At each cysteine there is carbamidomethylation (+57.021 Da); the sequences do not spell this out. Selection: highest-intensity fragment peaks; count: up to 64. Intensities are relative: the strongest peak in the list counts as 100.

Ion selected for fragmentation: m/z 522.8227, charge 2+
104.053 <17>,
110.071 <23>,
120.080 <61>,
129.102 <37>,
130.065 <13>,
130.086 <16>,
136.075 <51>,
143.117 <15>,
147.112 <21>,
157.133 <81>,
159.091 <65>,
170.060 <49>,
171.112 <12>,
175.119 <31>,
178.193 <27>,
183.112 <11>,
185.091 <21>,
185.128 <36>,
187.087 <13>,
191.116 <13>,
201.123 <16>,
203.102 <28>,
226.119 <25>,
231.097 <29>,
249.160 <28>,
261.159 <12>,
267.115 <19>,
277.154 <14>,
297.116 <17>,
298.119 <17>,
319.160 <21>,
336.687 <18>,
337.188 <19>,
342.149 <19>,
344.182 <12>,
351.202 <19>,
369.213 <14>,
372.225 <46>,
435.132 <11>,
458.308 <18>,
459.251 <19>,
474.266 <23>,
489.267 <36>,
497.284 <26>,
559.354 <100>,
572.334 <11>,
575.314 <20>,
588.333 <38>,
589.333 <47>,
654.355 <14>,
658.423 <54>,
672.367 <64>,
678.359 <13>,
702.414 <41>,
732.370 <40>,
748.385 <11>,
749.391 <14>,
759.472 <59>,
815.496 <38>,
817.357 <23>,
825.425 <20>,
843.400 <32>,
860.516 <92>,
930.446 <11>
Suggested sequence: ALTTVTALVR, very strong, 99%
Mods: none
Error: -2.9 ppm
Explained intensity: 26%
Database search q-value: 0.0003
Protein: Sphingomyelin phosphodiesterase (SMPD1, P17405)
Position in protein: 297-306
Measured neutral mass: 1043.631 Da
Stretches of unproven order: A1-L2, A7-V9
Fragment annotation:
104.053 <17> <unknown>,
110.071 <23> <unknown>,
120.080 <61> <unknown>,
129.102 <37> <unknown>,
130.065 <13> <unknown>,
130.086 <16> <unknown>,
136.075 <51> <unknown>,
143.117 <15> <unknown>,
147.112 <21> <unknown>,
157.133 <81> <a2>,
159.091 <65> <unknown>,
170.060 <49> <unknown>,
171.112 <12> <unknown>,
175.119 <31> <y1>,
178.193 <27> <unknown>,
183.112 <11> <unknown>,
185.091 <21> <unknown>,
185.128 <36> <b2>,
187.087 <13> <unknown>,
191.116 <13> <unknown>,
201.123 <16> <unknown>,
203.102 <28> <unknown>,
226.119 <25> <unknown>,
231.097 <29> <unknown>,
249.160 <28> <unknown>,
261.159 <12> <unknown>,
267.115 <19> <unknown>,
277.154 <14> <unknown>,
297.116 <17> <unknown>,
298.119 <17> <unknown>,
319.160 <21> <unknown>,
336.687 <18> <unknown>,
337.188 <19> <unknown>,
342.149 <19> <unknown>,
344.182 <12> <unknown>,
351.202 <19> <unknown>,
369.213 <14> <b4-H2O>,
372.225 <46> <unknown>,
435.132 <11> <unknown>,
458.308 <18> <y4>,
459.251 <19> <unknown>,
474.266 <23> <unknown>,
489.267 <36> <unknown>,
497.284 <26> <unknown>,
559.354 <100> <y5>,
572.334 <11> <unknown>,
575.314 <20> <unknown>,
588.333 <38> <unknown>,
589.333 <47> <unknown>,
654.355 <14> <unknown>,
658.423 <54> <y6>,
672.367 <64> <unknown>,
678.359 <13> <unknown>,
702.414 <41> <unknown>,
732.370 <40> <unknown>,
748.385 <11> <unknown>,
749.391 <14> <unknown>,
759.472 <59> <y7>,
815.496 <38> <unknown>,
817.357 <23> <unknown>,
825.425 <20> <unknown>,
843.400 <32> <unknown>,
860.516 <92> <y8>,
930.446 <11> <unknown>

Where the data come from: Taxonomy: Homo sapiens. Conditions of this sample: material: retinal pigment epithelium, organelle-enriched fraction; clinical group: no AMD (Minnesota Grading System stage 1). The protease here was trypsin. Acquired on Orbitrap Fusion Lumos.